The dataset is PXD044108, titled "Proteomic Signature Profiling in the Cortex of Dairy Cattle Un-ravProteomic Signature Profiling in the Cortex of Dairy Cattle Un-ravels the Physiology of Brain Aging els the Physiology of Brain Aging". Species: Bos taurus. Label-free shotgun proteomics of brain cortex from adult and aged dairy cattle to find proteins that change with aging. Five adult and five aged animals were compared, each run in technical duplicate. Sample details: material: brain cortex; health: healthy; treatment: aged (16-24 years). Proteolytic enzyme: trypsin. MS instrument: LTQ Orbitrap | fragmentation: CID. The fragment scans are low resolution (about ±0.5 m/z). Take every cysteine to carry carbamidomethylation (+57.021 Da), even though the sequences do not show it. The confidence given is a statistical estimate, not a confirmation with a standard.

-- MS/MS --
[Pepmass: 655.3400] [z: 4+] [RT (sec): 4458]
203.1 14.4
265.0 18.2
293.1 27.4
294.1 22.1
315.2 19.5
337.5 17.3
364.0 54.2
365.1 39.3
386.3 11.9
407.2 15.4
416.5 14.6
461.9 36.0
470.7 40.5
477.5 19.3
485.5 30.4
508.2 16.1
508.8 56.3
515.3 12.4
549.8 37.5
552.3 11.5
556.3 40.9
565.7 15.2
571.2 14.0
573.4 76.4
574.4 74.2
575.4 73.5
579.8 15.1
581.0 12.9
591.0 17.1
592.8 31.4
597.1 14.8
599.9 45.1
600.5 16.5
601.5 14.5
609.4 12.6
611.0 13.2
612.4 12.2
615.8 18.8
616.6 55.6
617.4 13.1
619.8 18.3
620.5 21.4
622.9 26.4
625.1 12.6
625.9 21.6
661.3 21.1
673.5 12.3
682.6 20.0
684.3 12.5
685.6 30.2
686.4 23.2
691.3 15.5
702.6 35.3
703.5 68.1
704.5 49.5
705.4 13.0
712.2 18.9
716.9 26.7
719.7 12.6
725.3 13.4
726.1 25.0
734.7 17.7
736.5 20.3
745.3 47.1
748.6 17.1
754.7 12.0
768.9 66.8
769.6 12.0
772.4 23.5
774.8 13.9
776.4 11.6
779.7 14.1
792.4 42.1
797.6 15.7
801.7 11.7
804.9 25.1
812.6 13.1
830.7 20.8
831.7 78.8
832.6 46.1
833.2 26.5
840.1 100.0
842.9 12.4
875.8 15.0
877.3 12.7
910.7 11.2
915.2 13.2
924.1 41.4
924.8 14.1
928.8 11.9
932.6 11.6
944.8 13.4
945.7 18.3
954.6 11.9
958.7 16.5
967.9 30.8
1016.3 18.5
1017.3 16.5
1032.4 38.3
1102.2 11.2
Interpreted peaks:
315.2: y3 +APK
386.3: y4 +A
485.5: y5 +V
556.3: y6 +A
685.6: y7 +E
772.4: y8 +S
833.2: y17^2+
840.1: b15^2+
592.8: b16^3+ +P
924.1: b17^2+ +A
616.6: b17^3+
967.9: b18^2+ +S
1032.4: b19^2+ +E
745.3: b21^3+ +AV
768.9: b22^3+ +A
954.6: y19^2+ or b8
Assignment: VEEPQKDQPDKIAEAPASEAVAAPK (confidence 0.99)
Modifications: none | Formula: C113H184N30O41 | Calculated monoisotopic mass: 2617.3235 Da | Error: +2.8 ppm | Matched intensity: 24% | Bond coverage: 9 of 24 | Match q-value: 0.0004 | Order not fixed by the main ion series: V1-Q8, P9-A15, A23-K25